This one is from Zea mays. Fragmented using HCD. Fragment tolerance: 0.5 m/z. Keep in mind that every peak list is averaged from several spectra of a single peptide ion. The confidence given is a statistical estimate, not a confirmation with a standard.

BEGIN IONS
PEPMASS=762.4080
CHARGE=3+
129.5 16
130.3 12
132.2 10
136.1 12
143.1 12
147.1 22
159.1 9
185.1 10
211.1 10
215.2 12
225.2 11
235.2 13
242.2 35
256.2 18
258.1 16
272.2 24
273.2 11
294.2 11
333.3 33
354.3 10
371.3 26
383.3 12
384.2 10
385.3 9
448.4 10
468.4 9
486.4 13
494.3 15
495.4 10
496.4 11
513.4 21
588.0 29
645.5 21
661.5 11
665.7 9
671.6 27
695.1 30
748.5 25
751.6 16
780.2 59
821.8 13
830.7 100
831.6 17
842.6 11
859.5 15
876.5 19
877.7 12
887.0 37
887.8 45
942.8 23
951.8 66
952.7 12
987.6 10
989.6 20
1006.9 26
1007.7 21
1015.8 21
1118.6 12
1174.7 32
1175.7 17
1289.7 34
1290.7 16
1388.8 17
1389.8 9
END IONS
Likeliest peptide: AALQEITGLVDGQLQSGRN(+0.98)SVK
Estimated confidence: 99%
Other candidates: none close
Modified residues: deamidation on N19 | Theoretical neutral mass: 2284.2023 Da | Backbone bonds with an ion: 17 of 21
Fragment ions: 143.1 (b2), 147.1 (y1), 256.2 (b3), 333.3 (y3), 448.4 (y4), 513.4 (b5), 588.0 (y11^2), 645.5 (y12^2), 661.5 (y6), 695.1 (y13^2), 748.5 (y7), 751.6 (y14^2), 780.2 (y15^2), 830.7 (y16^2), 859.5 (y8-NH3), 876.5 (y8), 887.0 (y17^2), 951.8 (y18^2), 989.6 (y9), 1015.8 (y19^2), 1174.7 (y11), 1175.7 (y11 13C), 1289.7 (y12), 1290.7 (y12 13C), 1388.8 (y13), 1389.8 (y13 13C)